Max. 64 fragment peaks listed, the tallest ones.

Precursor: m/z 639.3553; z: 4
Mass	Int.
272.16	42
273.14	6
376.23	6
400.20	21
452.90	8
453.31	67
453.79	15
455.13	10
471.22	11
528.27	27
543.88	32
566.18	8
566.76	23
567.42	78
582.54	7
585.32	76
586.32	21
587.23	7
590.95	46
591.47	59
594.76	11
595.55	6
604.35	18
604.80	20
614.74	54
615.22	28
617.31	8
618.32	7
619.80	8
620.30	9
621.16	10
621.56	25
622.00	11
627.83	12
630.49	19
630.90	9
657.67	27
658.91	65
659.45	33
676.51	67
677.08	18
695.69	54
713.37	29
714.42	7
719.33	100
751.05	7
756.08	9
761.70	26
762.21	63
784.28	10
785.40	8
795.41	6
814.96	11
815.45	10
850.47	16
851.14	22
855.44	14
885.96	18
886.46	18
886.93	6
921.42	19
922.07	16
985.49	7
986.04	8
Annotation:
- 272.16: y2
- 400.20: y3
- 471.22: y4
- 528.27: y5
- 585.32: y6
- 713.37: y7
- 784.28: y8
- 855.44: y9
- 620.30: y14(2+)
- 376.23: b1
- 658.91: b7(2+)
- 751.05: b9(2+)
- 814.96: b11(2+)
- 850.47: b12(2+)
- 885.96: b13(2+)
- 921.42: b14(2+)
- 986.04: b15(2+)
- 453.31: b3(2+) or y4-18
- 586.32: y6+i
- 714.42: y7+i
Proposed sequence: [TMTpro]-APK[TMTpro]PGEQPSGAAAAQGGAQPR
ID confidence: 0.99
Other candidates: none in contention
Chemical formula: C97[13C]14H182N30[15N]4O34 | Share of listed intensity explained: 32% | Taxon: Streptomyces formicae | Observed mass: 2553.392 Da | Order not fixed by the main ion series: P2-Q7, P8-S9, G10-A11, P20-R21

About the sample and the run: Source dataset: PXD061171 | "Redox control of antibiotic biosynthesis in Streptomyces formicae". The sample under study is from Streptomyces formicae. Sample conditions: material: whole-cell biomass; medium: SFM agar; time: 5 days growth. For digestion, trypsin was used. Instrument: Orbitrap Eclipse; fragmentation: CID. MS2 resolution: low (0.5 m/z tolerance).